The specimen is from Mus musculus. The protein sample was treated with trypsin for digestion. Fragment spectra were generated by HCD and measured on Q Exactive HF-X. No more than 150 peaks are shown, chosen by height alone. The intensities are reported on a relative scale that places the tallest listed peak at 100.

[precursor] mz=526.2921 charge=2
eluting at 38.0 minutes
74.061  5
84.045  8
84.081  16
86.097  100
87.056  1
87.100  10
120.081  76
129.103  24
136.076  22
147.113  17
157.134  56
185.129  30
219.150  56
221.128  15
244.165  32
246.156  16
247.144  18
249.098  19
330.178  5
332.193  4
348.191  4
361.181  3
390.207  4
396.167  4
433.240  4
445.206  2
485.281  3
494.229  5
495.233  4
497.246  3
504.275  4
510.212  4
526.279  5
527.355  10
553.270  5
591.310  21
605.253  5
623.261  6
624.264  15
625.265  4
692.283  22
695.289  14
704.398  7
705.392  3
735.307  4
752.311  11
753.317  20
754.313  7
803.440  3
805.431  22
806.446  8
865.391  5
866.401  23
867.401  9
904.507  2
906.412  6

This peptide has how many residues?
It contains 10 residues.

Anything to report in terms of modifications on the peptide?
No, none.

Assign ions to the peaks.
{"74.061": "imm. T", "84.081": "imm. K-NH3", "86.097": "imm. L/I", "87.056": "imm. N", "87.100": "imm. L/I 13C", "120.081": "imm. F", "129.103": "y1-H2O", "147.113": "y1", "219.150": "a2", "247.144": "b2", "330.178": "b3-H2O", "332.193": "y3", "348.191": "b3", "433.240": "y4", "504.275": "y5", "591.310": "y6", "704.398": "y7", "904.507": "y9"}

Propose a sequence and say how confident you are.
FVTLSATNAK
ID confidence: secure, 99%